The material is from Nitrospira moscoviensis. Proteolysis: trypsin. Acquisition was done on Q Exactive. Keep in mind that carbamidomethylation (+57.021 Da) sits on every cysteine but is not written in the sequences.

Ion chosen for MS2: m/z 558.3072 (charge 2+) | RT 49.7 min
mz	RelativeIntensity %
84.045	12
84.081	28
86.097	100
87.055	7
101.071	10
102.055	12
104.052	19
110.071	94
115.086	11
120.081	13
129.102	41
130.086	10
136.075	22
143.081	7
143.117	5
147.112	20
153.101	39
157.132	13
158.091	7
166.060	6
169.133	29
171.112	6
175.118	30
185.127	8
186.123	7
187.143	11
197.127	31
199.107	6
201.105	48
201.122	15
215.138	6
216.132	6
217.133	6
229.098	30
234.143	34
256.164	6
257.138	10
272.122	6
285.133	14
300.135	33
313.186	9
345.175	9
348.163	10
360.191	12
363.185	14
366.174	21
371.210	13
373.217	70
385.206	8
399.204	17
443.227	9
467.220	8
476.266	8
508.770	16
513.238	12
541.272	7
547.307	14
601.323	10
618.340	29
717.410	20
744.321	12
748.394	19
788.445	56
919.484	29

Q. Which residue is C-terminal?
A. Lysine, symbol K.

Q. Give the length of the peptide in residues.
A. 11 amino acid residues.

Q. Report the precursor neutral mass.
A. 1114.600 Da, the result of (m/z minus 1.00728) times 2.

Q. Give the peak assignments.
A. {"84.05": "E-H2O immonium", "84.08": "K-NH3 immonium", "86.10": "L/I immonium", "102.06": "E immonium", "104.05": "M immonium", "129.10": "y_1-H2O", "130.09": "y_1-NH3", "147.11": "y_1", "169.13": "a_2", "197.13": "b_2", "216.13": "y_2-H2O", "234.14": "y_2", "256.16": "int. AAL", "300.14": "int. PMA", "313.19": "int. AVAA", "345.18": "y_3-H2O", "363.19": "y_3", "371.21": "a_4", "385.21": "int. AALE", "399.20": "b_4", "476.27": "y_4", "508.77": "y_10++", "547.31": "y_5", "618.34": "y_6", "717.41": "y_7", "788.45": "y_8", "919.48": "y_9"}

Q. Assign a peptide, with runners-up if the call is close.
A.
- VPMAVAALESK (firm, 99%)
Probable co-eluting peptide: DIHFLDPTR (2+, m/z 557.28): y_1 175.12, b_3 366.17, y_3 373.22, y_5 601.32, y_6 748.39